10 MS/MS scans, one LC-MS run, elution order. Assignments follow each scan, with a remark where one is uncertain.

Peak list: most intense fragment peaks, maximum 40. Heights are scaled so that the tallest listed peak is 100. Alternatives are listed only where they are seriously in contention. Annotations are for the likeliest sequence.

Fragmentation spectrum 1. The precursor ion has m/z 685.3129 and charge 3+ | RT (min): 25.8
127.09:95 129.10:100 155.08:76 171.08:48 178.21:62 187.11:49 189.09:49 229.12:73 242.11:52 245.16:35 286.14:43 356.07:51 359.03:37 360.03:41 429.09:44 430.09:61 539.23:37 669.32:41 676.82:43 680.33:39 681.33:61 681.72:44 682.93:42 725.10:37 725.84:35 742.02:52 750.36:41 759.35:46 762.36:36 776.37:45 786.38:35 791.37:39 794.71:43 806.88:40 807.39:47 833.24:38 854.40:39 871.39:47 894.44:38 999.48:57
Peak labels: none made
Proposed sequence: none found

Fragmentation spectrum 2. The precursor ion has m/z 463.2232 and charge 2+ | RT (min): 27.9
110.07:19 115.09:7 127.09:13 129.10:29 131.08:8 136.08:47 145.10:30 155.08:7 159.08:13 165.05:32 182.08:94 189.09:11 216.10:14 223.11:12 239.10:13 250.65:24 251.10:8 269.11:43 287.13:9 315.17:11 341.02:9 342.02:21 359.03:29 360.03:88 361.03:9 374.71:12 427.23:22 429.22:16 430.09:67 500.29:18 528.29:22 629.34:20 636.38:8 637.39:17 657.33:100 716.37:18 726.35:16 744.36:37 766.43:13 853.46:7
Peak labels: 657.33 is b6; 182.08 is y1; 136.08 is imm Y; 269.11 is y2; 744.36 is b7; 528.29 is b5; 629.34 is a6; 500.29 is a5; 716.37 is a7; 429.22 is b4; 726.35 is b7-H2O; 159.08 is b2; 315.17 is b3; 131.08 is a2; 251.10 is y2-H2O
Proposed sequence: ASRNVESY
Probability: 98%
Alternative assignments: none close

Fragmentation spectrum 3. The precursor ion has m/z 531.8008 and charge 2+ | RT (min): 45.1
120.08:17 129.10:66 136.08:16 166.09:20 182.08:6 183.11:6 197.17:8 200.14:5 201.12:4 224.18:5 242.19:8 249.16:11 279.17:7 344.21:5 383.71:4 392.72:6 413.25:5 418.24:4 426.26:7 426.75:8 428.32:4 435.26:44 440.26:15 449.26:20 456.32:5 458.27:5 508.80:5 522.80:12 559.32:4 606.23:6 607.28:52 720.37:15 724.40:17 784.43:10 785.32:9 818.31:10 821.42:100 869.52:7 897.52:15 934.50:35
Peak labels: 821.42 is y7; 607.28 is y5; 934.50 is y8; 136.08 is imm Y; 720.37 is y6; 522.80 is p-H2O^2+; 242.19 is b2; 182.08 is y1; 456.32 is b4; 224.18 is b2-H2O; 428.32 is a4
Proposed sequence: KITLPGRDY
Probability: 98%
Alternative assignments: none close

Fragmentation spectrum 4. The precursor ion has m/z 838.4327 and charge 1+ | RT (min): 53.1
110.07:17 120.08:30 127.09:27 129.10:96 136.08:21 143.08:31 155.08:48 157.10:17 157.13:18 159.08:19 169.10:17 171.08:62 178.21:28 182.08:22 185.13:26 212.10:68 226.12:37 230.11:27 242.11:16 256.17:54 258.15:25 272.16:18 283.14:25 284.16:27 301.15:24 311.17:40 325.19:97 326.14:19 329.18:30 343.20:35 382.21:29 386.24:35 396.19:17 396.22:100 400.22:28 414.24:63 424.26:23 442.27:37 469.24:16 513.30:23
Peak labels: 396.22 is b5-H2O; 325.19 is b4-H2O; 212.10 is internal ASA-H2O; 414.24 is b5; 256.17 is b3; 343.20 is b4; 386.24 is a5; 329.18 is internal ASAV; 230.11 is internal ASA; 185.13 is b2; 258.15 is internal SAV; 513.30 is b6; 182.08 is y1; 136.08 is imm Y; 326.14 is y3; 272.16 is internal LAS; 157.13 is a2
Proposed sequence: ALASAVSGY
Probability: 95%
Alternative assignments: none close

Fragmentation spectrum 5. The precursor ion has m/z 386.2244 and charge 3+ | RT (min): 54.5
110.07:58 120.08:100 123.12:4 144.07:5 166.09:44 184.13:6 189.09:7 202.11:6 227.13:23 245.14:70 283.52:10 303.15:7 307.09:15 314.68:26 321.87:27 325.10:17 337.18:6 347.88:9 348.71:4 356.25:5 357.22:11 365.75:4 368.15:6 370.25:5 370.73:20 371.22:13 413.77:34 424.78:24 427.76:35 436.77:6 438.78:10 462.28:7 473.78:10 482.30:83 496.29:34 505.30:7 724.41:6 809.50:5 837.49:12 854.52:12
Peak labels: none made
Proposed sequence: unidentified

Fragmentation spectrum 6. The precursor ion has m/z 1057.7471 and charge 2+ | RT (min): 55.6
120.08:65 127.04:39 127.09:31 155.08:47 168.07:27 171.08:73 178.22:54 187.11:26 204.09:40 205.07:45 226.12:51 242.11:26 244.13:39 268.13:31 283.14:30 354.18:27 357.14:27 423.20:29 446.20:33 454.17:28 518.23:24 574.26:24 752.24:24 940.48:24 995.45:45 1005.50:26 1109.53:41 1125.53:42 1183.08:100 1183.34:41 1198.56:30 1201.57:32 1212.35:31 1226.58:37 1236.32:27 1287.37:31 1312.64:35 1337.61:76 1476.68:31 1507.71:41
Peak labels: none made
Proposed sequence: no reliable match

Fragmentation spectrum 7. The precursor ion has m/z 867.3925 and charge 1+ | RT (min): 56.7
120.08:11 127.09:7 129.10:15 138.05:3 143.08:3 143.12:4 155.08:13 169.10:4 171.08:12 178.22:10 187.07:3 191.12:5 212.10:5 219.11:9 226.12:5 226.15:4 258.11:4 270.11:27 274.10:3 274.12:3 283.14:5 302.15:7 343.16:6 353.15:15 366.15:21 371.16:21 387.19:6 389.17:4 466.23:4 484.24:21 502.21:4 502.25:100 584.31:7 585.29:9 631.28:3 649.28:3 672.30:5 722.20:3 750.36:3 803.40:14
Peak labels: 502.25 is y5; 270.11 is internal PGD; 366.15 is b3; 371.16 is internal PGDT; 484.24 is y5-H2O; 803.40 is p-CH4SO; 155.08 is internal PG; 120.08 is imm F; 585.29 is y6-CH4SO; 219.11 is b2; 127.09 is internal PG-CO; 302.15 is b3-CH4SO; 387.19 is y4-H2O; 672.30 is b7-CH4SO; 191.12 is a2; 502.21 is b5-H2O; 274.10 is internal GDT; 631.28 is y6-H2O; 649.28 is y6
Proposed sequence: FAM[Oxidation]PGDTL
Probability: 75%
Alternative assignments: something else [25%]

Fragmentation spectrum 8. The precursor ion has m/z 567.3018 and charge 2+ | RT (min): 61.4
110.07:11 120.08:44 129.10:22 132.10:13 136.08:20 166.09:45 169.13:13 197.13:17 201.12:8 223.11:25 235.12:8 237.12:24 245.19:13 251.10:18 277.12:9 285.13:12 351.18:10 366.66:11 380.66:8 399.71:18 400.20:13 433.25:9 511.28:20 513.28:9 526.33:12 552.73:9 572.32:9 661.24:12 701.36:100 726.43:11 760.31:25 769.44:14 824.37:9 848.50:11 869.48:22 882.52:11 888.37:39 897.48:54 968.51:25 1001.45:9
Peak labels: 701.36 is b6; 897.48 is b8; 166.09 is y1; 120.08 is imm F; 968.51 is b9; 237.12 is y2; 869.48 is a8; 399.71 is b7^2+; 197.13 is internal PV; 169.13 is internal PV-CO; 351.18 is b6^2+; 433.25 is y4; 572.32 is b5; 201.12 is internal SL
Proposed sequence: RQSSLEPVAF
Probability: 95%
Alternative assignments: none close

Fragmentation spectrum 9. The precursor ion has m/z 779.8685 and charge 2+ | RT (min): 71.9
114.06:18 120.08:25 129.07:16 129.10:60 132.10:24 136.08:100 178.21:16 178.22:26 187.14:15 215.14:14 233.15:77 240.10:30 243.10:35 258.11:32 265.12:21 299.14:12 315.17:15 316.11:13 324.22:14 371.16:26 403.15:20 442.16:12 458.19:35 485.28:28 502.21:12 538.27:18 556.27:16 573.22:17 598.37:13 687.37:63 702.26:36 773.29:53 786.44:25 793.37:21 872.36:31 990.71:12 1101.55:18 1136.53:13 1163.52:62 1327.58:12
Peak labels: none made
Proposed sequence: not identified

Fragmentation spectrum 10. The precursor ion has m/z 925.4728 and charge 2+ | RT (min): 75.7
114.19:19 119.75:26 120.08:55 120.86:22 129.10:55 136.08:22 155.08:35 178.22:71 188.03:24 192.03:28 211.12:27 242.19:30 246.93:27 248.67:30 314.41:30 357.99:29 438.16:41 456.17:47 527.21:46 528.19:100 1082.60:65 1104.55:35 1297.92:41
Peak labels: none made
Proposed sequence: no peptide assigned

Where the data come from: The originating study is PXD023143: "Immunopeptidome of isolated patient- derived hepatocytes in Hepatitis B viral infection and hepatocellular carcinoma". Sample from Homo sapiens. Sample details: extract: HLA-I bound peptides (immunoprecipitation). Sample preparation did not include digestion with a protease. Recorded with HCD fragmentation (instrument: Orbitrap Fusion Lumos).